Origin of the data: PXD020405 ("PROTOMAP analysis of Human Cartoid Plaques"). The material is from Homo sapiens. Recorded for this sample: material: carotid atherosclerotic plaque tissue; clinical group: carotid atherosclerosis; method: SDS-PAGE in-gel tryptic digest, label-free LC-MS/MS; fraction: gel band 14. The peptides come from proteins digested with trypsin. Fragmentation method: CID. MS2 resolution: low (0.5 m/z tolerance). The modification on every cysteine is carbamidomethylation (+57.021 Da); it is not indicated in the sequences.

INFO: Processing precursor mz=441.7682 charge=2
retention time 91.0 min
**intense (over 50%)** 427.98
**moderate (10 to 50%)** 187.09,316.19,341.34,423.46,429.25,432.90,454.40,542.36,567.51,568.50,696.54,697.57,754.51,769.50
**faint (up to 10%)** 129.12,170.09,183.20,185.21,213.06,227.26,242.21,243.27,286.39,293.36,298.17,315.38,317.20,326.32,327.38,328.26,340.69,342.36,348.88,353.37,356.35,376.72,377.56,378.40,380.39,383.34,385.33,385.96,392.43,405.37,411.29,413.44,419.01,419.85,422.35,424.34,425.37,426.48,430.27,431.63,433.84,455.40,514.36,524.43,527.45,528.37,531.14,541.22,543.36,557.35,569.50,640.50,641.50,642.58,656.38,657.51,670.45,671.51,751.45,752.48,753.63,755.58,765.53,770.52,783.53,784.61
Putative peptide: ILDSIPPK - 99%
Modifications: none
Chemical formula: C41H71N9O12
Intensity explained: 32%
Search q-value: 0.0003
Taxon: Homo sapiens
Ions assigned: 341.34 -> y3; 454.40 -> y4; 656.38 -> y6; 769.50 -> y7; 429.25 -> b4; 542.36 -> b5; 129.12 -> y1-H2O; 751.45 -> y7-H2O; 411.29 -> b4-H2O; 514.36 -> a5; 432.90 -> p-H2O 2+; 430.27 -> b4 iso1; 455.40 -> y4 iso1; 543.36 -> b5 iso1; 657.51 -> y6 iso1; 770.52 -> y7 iso1